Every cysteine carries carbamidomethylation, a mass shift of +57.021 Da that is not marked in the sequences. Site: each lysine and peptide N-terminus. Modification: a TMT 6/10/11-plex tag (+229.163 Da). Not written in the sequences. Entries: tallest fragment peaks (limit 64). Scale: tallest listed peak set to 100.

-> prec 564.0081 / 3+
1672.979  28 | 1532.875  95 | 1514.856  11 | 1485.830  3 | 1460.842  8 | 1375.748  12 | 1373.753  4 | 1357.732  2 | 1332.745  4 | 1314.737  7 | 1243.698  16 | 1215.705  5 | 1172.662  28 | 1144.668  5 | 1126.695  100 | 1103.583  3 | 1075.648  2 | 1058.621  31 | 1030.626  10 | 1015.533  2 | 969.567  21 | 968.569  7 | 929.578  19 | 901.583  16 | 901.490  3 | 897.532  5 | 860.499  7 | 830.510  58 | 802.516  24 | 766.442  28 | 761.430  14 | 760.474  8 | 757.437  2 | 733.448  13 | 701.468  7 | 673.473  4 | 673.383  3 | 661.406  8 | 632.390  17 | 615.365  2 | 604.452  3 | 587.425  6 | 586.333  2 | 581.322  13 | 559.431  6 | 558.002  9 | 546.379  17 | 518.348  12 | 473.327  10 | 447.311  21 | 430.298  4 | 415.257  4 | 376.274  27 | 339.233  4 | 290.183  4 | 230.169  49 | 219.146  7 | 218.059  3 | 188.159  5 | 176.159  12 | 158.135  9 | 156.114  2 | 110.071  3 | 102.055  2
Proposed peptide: KNEVENAAK
Conf.: near certain, 99%
PTMs: only the fixed ones
Chemical formula: C65[13C]12H131N16[15N]3O22
Mass error: -0.3 ppm
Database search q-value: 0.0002
Protein match: Dynactin subunit 2 (NEMVEDRAFT_v1g242304, A7S251)
Location: 294-302
Neutral mass: 1689.002 Da
Stretches of unproven order: none
What each peak is:
1672.979  28 unassigned | 1532.875  95 unassigned | 1514.856  11 unassigned | 1485.830  3 unassigned | 1460.842  8 unassigned | 1375.748  12 unassigned | 1373.753  4 unassigned | 1357.732  2 unassigned | 1332.745  4 unassigned | 1314.737  7 b8 | 1243.698  16 b7 | 1215.705  5 a7 | 1172.662  28 b6 | 1144.668  5 a6 | 1126.695  100 unassigned | 1103.583  3 y8 | 1075.648  2 unassigned | 1058.621  31 b5 | 1030.626  10 a5 | 1015.533  2 unassigned | 969.567  21 unassigned | 968.569  7 unassigned | 929.578  19 b4 | 901.583  16 a4 | 901.490  3 unassigned | 897.532  5 unassigned | 860.499  7 y6 | 830.510  58 b3 | 802.516  24 a3 | 766.442  28 unassigned | 761.430  14 y5 | 760.474  8 unassigned | 757.437  2 unassigned | 733.448  13 unassigned | 701.468  7 b2 | 673.473  4 a2 | 673.383  3 unassigned | 661.406  8 unassigned | 632.390  17 y4 | 615.365  2 y4-NH3 | 604.452  3 unassigned | 587.425  6 b1 | 586.333  2 unassigned | 581.322  13 unassigned | 559.431  6 a1 | 558.002  9 precursor-H2O+++ | 546.379  17 unassigned | 518.348  12 y3 | 473.327  10 unassigned | 447.311  21 y2 | 430.298  4 unassigned | 415.257  4 unassigned | 376.274  27 y1 | 339.233  4 unassigned | 290.183  4 unassigned | 230.169  49 whole tag | 219.146  7 unassigned | 218.059  3 unassigned | 188.159  5 unassigned | 176.159  12 unassigned | 158.135  9 unassigned | 156.114  2 unassigned | 110.071  3 unassigned | 102.055  2 imm(E)

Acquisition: In terms of species, the sample is from Nematostella vectensis. Sample conditions: material: decellularized mesoglea (extracellular matrix). Cleavage enzyme: trypsin. Source instrument: Q Exactive.